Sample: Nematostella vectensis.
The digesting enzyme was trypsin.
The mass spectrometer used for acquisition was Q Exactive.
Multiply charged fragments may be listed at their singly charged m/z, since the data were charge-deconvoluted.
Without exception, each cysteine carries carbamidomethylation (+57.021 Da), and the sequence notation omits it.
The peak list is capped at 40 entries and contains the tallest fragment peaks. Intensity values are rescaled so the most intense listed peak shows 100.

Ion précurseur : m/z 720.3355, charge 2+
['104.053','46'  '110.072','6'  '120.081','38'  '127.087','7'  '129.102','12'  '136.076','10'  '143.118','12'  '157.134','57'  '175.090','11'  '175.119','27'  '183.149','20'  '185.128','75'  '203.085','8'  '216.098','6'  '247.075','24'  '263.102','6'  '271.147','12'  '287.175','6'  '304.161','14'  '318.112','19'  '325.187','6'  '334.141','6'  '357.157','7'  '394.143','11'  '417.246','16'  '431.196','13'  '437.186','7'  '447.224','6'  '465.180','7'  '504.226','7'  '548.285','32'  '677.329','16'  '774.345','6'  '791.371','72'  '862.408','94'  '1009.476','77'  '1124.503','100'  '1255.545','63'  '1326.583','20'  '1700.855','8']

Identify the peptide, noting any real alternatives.
LAMDFANEMLER 0.99

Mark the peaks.
imm(M) = 104.053, imm(F) = 120.081, a2+ = 157.134, internal AM-CO = 175.090, y1+ = 175.119, b2+ = 185.128, internal AM = 203.085, internal MD = 247.075, internal DF = 263.102, y2+ = 304.161, internal AMD = 318.112, internal DFA = 334.141, internal MDF = 394.143, y3+ = 417.246, b4+ = 431.196, internal AMDF = 465.180, y4+ = 548.285, y5+ = 677.329, y6-NH3+ = 774.345, y6+ = 791.371, y7+ = 862.408, y8+ = 1009.476, y9+ = 1124.503, y10+ = 1255.545, y11+ = 1326.583

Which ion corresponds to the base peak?
m/z 1124.503 is assigned as y9+, that is, the last 9 residues (DFANEMLER), charge 1+.

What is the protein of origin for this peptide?
Aminotransferase class I/classII large domain-containing protein (NEMVEDRAFT_v1g113623, A7SCT4), residues 351 to 362.

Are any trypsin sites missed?
None present.

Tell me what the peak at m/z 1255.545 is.
m/z 1255.545 is assigned as y10+, that is, the last 10 residues (MDFANEMLER), charge 1+.